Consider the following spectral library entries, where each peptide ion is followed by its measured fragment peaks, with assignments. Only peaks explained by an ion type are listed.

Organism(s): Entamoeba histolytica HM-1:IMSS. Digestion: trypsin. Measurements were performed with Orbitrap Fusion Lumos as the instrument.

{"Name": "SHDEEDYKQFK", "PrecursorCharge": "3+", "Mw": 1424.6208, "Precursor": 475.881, "MZ": [197.103,217.082,225.098,245.077,253.093,294.181,340.125,357.203,404.229,405.212,422.240,446.870,469.169,550.335,598.211,601.270,713.237,713.399,828.426], "intensity": [222,210,1000,164,107,220,288,929,189,289,204,225,249,420,127,195,440,143,126], "assignment": ["a2","internal DE-28","b2","internal DE","internal HD","y2","b3","y5^2+","y3-18","y3-17","y3","y10^3+","b4","y4","b5","y9^2+","b6","y5","y6"]}
Assignment confidence: 0.99

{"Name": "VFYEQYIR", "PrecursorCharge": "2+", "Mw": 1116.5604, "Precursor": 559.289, "MZ": [120.081,136.076,175.119,219.149,247.144,258.108,265.118,271.177,283.144,288.203,293.113,311.139,403.161,421.171,434.239,451.266,562.298,579.325,584.237,690.357,708.367,854.408,871.429,1018.498], "intensity": [760,305,143,588,182,20,47,20,91,42,40,28,18,57,26,72,31,260,28,43,384,32,1000,270], "assignment": ["imm. F","imm. Y","y1","a2","b2","internal EQ","internal YE-28","y2-17","internal FY-28","y2","internal YE","internal FY","internal YEQ-18","internal YEQ","y3-17","y3","y4-17","y4","internal YEQY","y5-18","y5","y6-17","y6","y7"]}
Assignment confidence: 0.99

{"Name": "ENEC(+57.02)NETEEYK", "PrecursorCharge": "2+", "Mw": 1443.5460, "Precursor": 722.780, "MZ": [216.098,226.083,244.093,310.176,355.126,421.211,439.220,550.252,568.261,669.309,780.336,798.349,912.393,1072.426,1201.470], "intensity": [304,997,462,1000,365,234,260,208,423,681,370,548,698,476,299], "assignment": ["a2","b2-18","b2","y2","b3-18","y3-18","y3","y4-18","y4","y5","y6-18","y6","y7","y8","y9"]}
Assignment confidence: 0.99

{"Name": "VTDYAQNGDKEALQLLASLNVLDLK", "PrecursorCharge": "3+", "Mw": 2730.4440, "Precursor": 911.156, "MZ": [201.124,214.155,242.150,260.197,298.140,316.151,375.224,701.418,767.361,767.863,814.500,901.534,972.572,1085.659,1198.739,1292.572,1405.658], "intensity": [239,121,222,221,171,251,206,225,217,248,143,598,1000,564,223,228,150], "assignment": ["b2","internal LQ-28","internal LQ","y2","b3-18","b3","y3","y6","b14^2+","b14^2+ isotope","y7","y8","y9","y10","y11","b12","b13"]}
Assignment confidence: 0.99

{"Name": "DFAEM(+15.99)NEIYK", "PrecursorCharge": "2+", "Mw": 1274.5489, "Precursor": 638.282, "MZ": [136.076,147.113,173.092,201.087,235.108,263.103,310.176,334.140,391.129,423.260,666.347,749.383,813.380,878.423,942.420,949.462,1013.457], "intensity": [325,404,72,61,1000,332,227,61,62,72,78,76,176,116,152,188,181], "assignment": ["imm. Y","y1","internal AE-28","internal AE","a2","b2","y2","b3","internal EM(+15.99)N","y3","y5","y6-64","y6","y7-64","y7","y8-64","y8"]}
Assignment confidence: 0.99

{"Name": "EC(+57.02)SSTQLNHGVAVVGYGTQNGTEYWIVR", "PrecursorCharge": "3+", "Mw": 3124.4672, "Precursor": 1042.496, "MZ": [290.081,387.271,573.355,642.786,736.414,1023.525,1137.571,1213.524,1265.626,1266.554,1284.563,1365.627,1366.662,1383.630,1423.698,1539.719,1643.784], "intensity": [238,305,271,412,466,791,1000,301,479,379,468,287,428,500,964,277,812], "assignment": ["b2","y3","y4","b12^2+","y5","y8","y9","b11","y10","b12-18","b12","b13-18","y11","b13","y12","b15","y14"]}
Assignment confidence: 0.99